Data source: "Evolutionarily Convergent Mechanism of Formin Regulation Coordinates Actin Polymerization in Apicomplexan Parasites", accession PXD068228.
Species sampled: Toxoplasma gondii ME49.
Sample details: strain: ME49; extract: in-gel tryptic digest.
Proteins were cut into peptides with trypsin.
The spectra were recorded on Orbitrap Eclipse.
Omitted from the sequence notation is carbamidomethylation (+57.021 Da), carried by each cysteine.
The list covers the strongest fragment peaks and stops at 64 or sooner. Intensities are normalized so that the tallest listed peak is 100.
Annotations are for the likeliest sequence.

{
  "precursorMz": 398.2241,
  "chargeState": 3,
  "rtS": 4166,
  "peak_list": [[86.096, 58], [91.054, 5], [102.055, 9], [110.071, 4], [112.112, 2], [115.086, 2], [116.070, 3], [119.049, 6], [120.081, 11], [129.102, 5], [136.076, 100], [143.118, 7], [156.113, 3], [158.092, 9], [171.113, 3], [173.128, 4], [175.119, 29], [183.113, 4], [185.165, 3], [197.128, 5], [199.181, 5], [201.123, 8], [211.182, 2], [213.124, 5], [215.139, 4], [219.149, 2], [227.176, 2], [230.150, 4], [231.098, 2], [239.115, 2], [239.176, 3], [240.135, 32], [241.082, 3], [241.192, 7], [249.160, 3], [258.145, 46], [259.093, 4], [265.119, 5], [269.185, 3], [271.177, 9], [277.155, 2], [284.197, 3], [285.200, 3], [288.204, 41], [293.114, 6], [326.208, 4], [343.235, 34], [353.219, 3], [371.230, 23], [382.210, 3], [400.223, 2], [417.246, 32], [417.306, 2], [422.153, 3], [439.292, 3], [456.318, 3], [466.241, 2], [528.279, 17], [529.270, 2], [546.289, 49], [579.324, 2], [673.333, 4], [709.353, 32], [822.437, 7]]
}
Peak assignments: 86.096: imm. L/I, 102.055: imm. E, 136.076: imm. Y, 143.118: internal GL-CO, 158.092: y1-NH3, 171.113: internal GL, 173.128: a2, 175.119: y1, 183.113: b2-H2O, 199.181: internal LI-CO, 201.123: b2, 227.176: internal LI, 230.150: a3, 231.098: internal EE-CO, 240.135: b3-H2O, 241.082: internal EE-H2O, 249.160: internal IY-CO, 258.145: b3, 259.093: internal EE, 265.119: internal YE-CO, 271.177: y2-NH3, 277.155: internal IY, 284.197: internal GLI, 288.204: y2, 293.114: internal YE, 343.235: a4, 353.219: b4-H2O, 371.230: b4, 400.223: y3-NH3, 417.246: y3, 422.153: internal YEE, 528.279: y4-H2O, 546.289: y4, 709.353: y5, 822.437: y6
Putative IDs:
#1 ISGLIYEEIR (confidence 0.99)
Precursor mass error: +0.4 ppm | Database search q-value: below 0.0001 | Species: Toxoplasma gondii | Observed mass: 1191.650 Da | Stretches of unproven order: I1-S2